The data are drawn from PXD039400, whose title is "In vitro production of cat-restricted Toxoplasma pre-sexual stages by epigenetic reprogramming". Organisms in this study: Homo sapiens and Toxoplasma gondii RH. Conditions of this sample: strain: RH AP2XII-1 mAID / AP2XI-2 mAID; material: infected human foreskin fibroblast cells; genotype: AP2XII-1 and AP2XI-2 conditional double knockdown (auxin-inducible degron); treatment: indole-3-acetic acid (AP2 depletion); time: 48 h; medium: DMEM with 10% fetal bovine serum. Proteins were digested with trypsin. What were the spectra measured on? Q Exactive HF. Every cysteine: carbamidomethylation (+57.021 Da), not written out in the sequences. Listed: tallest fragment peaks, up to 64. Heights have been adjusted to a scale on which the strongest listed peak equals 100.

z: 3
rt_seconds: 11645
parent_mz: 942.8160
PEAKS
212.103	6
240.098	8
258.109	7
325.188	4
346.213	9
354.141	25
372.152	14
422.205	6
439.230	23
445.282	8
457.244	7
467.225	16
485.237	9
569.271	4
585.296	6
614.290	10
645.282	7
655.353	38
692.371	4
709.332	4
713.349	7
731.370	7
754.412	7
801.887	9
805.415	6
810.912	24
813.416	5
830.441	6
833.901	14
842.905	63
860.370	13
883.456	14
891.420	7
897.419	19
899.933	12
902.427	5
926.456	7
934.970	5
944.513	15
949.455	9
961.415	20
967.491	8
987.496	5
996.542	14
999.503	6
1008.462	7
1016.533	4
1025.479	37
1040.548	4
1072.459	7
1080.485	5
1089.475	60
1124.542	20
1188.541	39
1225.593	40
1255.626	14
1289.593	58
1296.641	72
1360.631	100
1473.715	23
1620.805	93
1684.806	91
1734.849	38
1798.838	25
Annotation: 645.28 -> y5 | 860.37 -> y7 | 961.42 -> y8 | 1089.48 -> y9 | 1188.54 -> y10 | 1289.59 -> y11 | 1360.63 -> y12 | 1473.72 -> y13 | 1684.81 -> y15 | 842.91 -> y15++ | 1798.84 -> y16 | 899.93 -> y16++ | 949.46 -> y17++ | 258.11 -> b2 | 372.15 -> b3 | 485.24 -> b4 | 731.37 -> b6 | 830.44 -> b7 | 897.42 -> y8-CH4SO | 1025.48 -> y9-CH4SO | 1072.46 -> y9-NH3 | 1124.54 -> y10-CH4SO | 1225.59 -> y11-CH4SO | 1620.81 -> y15-CH4SO | 810.91 -> y15-CH4SO++ | 833.90 -> y15-H2O++ | 1734.85 -> y16-CH4SO | 891.42 -> y16-NH3++ | 240.10 -> b2-H2O | 354.14 -> b3-H2O | 467.23 -> b4-H2O | 614.29 -> b5-H2O | 813.42 -> b7-NH3 | 457.24 -> a4 | 212.10 -> int(NP) | 325.19 -> int(PNI) | 346.21 -> int(FVV) | 439.23 -> int(NPNI) | 445.28 -> int(FVVV)
Putative peptide: EQNIFVVVVNPNIATVQTSQHM[Oxidation]ADR
Chance of being right: 99%
Not ruled out: none
PTMs: oxidation on M22; Molecular formula: C121H196N36O40S; Theoretical neutral mass: 2825.4130 Da; Intensity explained: 78%; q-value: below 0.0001; Source protein: Carbamoyl phosphate synthetase II (BN1205_030630, B9QN40); Location: 514-538; Protein's organism: Toxoplasma gondii